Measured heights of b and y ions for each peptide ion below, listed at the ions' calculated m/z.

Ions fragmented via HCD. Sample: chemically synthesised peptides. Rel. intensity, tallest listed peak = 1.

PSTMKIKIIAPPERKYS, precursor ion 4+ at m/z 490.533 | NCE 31
106.05,0.06 [y1];185.09,0.12 [b2]
269.11,0.03 [y2];273.14,0.01 [b5^2]
277.16,0.05 [y4^2];286.14,0.05 [b3]
329.68,0.03 [b6^2];361.89,0.01 [b10^3]
390.21,0.06 [y6^2];391.89,0.01 [y10^3]
393.73,0.09 [b7^2];394.24,0.07 [b11^3]
397.21,0.01 [y3];417.18,0.04 [b4]
434.59,0.07 [y11^3];438.73,1.00 [y7^2]
450.27,0.09 [b8^2];472.29,0.02 [y12^3]
474.25,0.23 [y8^2];506.81,0.03 [b9^2]
514.98,0.02 [y13^3];530.79,0.11 [y9^2]
542.33,0.14 [b10^2];545.28,0.06 [b5]
553.31,0.03 [y4];558.66,0.04 [y14^3]
564.34,0.02 [b15^3];587.33,0.12 [y10^2]
590.86,0.01 [b11^2];592.35,0.13 [y15^3]
618.69,0.01 [b16^3];621.36,0.31 [y16^3]
651.38,0.07 [y11^2];658.36,0.04 [b6]
682.35,0.04 [y5];707.92,0.02 [y12^2]
771.97,0.02 [y13^2];779.40,0.25 [y6]
837.49,0.01 [y14^2];876.46,0.26 [y7]
947.49,0.08 [y8];1060.58,0.03 [y9]
1083.66,0.01 [b10];1173.66,0.01 [y10]

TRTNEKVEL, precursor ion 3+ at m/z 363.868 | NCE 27
132.10,0.92 [y1];258.16,0.27 [b2]
359.20,0.15 [b3];415.23,0.59 [b7^2]
473.25,0.44 [b4];479.75,0.43 [b8^2]
602.29,1.00 [b5];730.38,0.47 [b6]
731.39,0.12 [y6]

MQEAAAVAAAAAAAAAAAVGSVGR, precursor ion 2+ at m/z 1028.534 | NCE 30
260.11,0.12 [b2];475.26,0.34 [y5]
574.33,0.11 [y6];602.26,0.36 [b6]
645.37,0.15 [y7];701.33,0.15 [b7]
716.40,0.33 [y8];772.37,0.39 [b8]
787.44,0.18 [y9];843.40,0.34 [b9]
858.48,0.39 [y10];929.52,0.48 [y11]
1000.55,0.58 [y12];1071.59,0.54 [y13]
1142.63,0.85 [y14];1213.66,0.49 [y15]
1284.70,0.94 [y16];1355.74,1.00 [y17]
1454.81,0.37 [y18];1525.84,0.14 [y19]

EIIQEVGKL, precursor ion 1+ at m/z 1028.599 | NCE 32
243.13,0.91 [b2];260.20,0.29 [y2]
317.22,0.39 [y3];356.22,0.34 [b3]
416.29,0.43 [y4];484.28,0.47 [b4]
545.33,0.33 [y5];613.32,1.00 [b5]
673.39,0.23 [y6];712.39,0.15 [b6]
769.41,0.05 [b7];786.47,0.24 [y7]
897.50,0.04 [b8]

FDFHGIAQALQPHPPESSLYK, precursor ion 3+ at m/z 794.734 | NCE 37
147.11,0.43 [y1];263.10,0.12 [b2]
274.12,0.85 [b4^2];310.18,0.25 [y2]
458.72,0.04 [b8^2];460.74,0.11 [y8^2]
510.29,0.04 [y4];547.23,0.14 [b4]
597.32,0.11 [y5];604.25,0.24 [b5]
717.34,0.18 [b6];726.37,0.04 [y6]
788.37,0.14 [b7];823.42,0.18 [y7]
916.43,0.12 [b8];920.47,1.00 [y8]
987.47,0.20 [b9];1057.53,0.08 [y9]
1060.55,0.12 [y19^2];1100.55,0.11 [b10]
1154.58,0.20 [y10];1228.61,0.13 [b11]